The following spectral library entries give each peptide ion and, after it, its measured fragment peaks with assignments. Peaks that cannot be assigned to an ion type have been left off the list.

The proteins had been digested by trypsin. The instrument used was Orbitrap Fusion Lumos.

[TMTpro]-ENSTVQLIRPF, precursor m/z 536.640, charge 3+
120.081 / 35% = immonium F
263.138 / 18% = y2
305.214 / 29% = tag ion
402.213 / 20% = y3-NH3
406.259 / 15% = a1
434.257 / 33% = b1
532.324 / 67% = y4
548.301 / 52% = b2
617.321 / 31% = b3-H2O
635.332 / 31% = b3
645.405 / 69% = y5
708.383 / 16% = a4
718.367 / 84% = b4-H2O
736.378 / 74% = b4
756.438 / 29% = y6-NH3
773.466 / 100% = y6
835.448 / 27% = b5
872.534 / 45% = y7
963.513 / 20% = b6
Match probability: 99%

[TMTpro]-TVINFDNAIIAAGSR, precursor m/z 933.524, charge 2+
175.118 / 15% = y1
302.144 / 7% = y3-NH3
305.214 / 16% = tag ion
319.171 / 7% = y3
373.181 / 8% = y4-NH3
378.266 / 10% = a1
390.209 / 14% = y4
406.261 / 72% = b1
461.244 / 20% = y5
477.334 / 12% = a2
487.320 / 8% = b2-H2O
505.329 / 61% = b2
574.329 / 17% = y6
618.413 / 38% = b3
687.411 / 8% = y7
732.456 / 25% = b4
758.449 / 11% = y8
855.469 / 8% = y9-NH3
872.491 / 100% = y9
879.525 / 8% = b5
925.017 / 30% = p-NH3++
925.510 / 41% = p-NH3++ M+1
987.519 / 17% = y10
994.550 / 23% = b6
1134.586 / 14% = y11
1179.632 / 13% = b8
1180.630 / 18% = b8 M+1
1231.612 / 7% = y12-NH3
1248.628 / 30% = y12
1292.713 / 9% = b9
1361.714 / 20% = y13
1460.783 / 18% = y14
Match probability: 99%

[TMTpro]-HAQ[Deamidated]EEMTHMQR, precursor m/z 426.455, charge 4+
110.071 / 97% = immonium H
175.119 / 32% = y1
201.087 / 19% = internal AQ[Deamidated]
221.640 / 63% = b1++
231.098 / 11% = internal Q[Deamidated]E-CO
241.082 / 18% = internal Q[Deamidated]E-H2O
257.158 / 15% = b2++
259.092 / 18% = internal Q[Deamidated]E
286.141 / 28% = y4++
303.177 / 32% = y2
305.214 / 38% = tag ion
321.680 / 42% = b3++
336.665 / 14% = y5++
370.154 / 7% = internal MTH
386.201 / 63% = b4++
414.279 / 21% = a1
434.218 / 100% = y3
442.273 / 61% = b1
450.723 / 79% = b5++
513.309 / 13% = b2
516.242 / 5% = b6++
522.222 / 15% = y8-H2O++
531.229 / 6% = y8++
557.761 / 6% = b7-H2O++
571.276 / 61% = y4
586.744 / 6% = y9-H2O++
642.352 / 9% = b3
654.315 / 6% = y5-H2O
655.300 / 5% = y5-NH3
672.324 / 42% = y5
771.397 / 4% = b4
785.355 / 2% = y6-H2O
786.337 / 2% = y6-NH3
803.363 / 30% = y6
872.437 / 2% = a5
900.434 / 8% = b5
914.397 / 3% = y7-H2O
915.387 / 2% = y7-NH3
932.408 / 18% = y7
1043.442 / 3% = y8-H2O
1061.445 / 11% = y8
Match probability: 99%

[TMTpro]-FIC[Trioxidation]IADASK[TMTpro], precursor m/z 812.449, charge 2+
305.214 / 11% = tag ion
424.287 / 15% = a1
451.319 / 28% = y1
452.282 / 71% = b1
520.342 / 1% = y2-H2O
537.372 / 9% = a2
538.350 / 25% = y2
565.365 / 76% = b2
591.377 / 2% = y3-H2O
609.386 / 36% = y3
706.400 / 6% = y4-H2O
716.359 / 9% = b3
724.414 / 26% = y4
777.440 / 6% = y5-H2O
795.451 / 100% = y5
801.449 / 2% = a4
829.436 / 2% = b4
890.523 / 3% = y6-H2O
908.535 / 30% = y6
1059.530 / 2% = y7
Match probability: 90%

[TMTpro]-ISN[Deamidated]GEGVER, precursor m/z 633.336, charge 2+
175.119 / 14% = y1
287.134 / 4% = y2-NH3
304.161 / 2% = y2
305.214 / 4% = tag ion
390.304 / 7% = a1
403.230 / 1% = y3
418.299 / 13% = b1
443.223 / 1% = y4-NH3
460.251 / 19% = y4
505.330 / 4% = b2
589.291 / 1% = y5
620.358 / 22% = b3
624.332 / 5% = p-H2O++
629.289 / 4% = y6-NH3
646.315 / 100% = y6
677.378 / 3% = b4
743.332 / 7% = y7-H2O
744.318 / 3% = y7-NH3
761.342 / 11% = y7
778.424 / 2% = a5
806.421 / 5% = b5
831.347 / 1% = y8-NH3
848.373 / 13% = y8
863.441 / 12% = b6
934.518 / 2% = a7
962.510 / 4% = b7
1091.545 / 6% = b8
Match probability: 99%